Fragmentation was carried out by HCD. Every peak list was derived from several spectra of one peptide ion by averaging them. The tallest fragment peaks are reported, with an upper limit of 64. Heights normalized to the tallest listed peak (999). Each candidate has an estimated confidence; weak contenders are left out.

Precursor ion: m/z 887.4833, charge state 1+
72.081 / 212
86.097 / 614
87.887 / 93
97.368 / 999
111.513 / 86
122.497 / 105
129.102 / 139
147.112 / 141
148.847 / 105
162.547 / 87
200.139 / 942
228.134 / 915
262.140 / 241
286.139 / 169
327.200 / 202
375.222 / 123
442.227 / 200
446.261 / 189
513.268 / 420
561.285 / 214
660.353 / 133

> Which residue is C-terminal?
Residue: lysine (K).

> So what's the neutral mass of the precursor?
The value is 886.476 Da, the product of (m/z − 1.00728) and 1.

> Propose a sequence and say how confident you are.
1. NIVDAIDK, very high

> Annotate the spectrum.
147.112: y_1
262.140: y_2
375.222: y_3
446.261: y_4
561.285: y_5
660.353: y_6
228.134: b_2
327.200: b_3
442.227: b_4
513.268: b_5
129.102: y_1-H2O
200.139: a_2
286.139: internal VDA
72.081: immonium V
86.097: immonium L/I